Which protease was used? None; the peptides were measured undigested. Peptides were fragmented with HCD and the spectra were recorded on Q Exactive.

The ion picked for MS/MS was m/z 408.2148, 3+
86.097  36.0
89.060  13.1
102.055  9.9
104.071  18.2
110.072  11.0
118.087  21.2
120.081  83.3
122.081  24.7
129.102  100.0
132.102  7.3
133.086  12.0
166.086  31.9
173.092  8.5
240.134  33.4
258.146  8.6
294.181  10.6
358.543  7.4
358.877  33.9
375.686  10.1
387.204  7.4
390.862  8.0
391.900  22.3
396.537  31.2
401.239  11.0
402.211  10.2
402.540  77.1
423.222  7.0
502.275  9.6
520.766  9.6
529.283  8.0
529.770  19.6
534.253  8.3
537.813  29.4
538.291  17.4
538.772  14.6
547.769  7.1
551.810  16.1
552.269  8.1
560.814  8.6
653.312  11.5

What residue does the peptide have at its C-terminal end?
Phenylalanine, i.e. F.

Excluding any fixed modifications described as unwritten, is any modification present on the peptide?
None.

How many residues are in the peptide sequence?
A total of 10 residues.

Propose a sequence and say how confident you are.
KEKSPTEEKF - very strong

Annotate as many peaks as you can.
166.09 -> y1+, 294.18 -> y2+, 423.22 -> y3+, 552.27 -> y4+, 653.31 -> y5+, 375.69 -> y6++, 547.77 -> y9++, 258.15 -> b2+, 529.28 -> b9++, 534.25 -> y4-H2O+, 538.77 -> y9-H2O++, 240.13 -> b2-H2O+, 520.77 -> b9-NH3++, 402.21 -> prec-H2O+++, 402.54 -> prec-NH3+++, 102.06 -> E immonium, 120.08 -> F immonium

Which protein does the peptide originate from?
Phosphatidylinositol 4,5-bisphosphate 3-kinase catalytic subunit gamma isoform (PIK3CG, P48736), residues 912 to 921.

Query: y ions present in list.
y1, y2, y3, y4, y5, y6 and y9.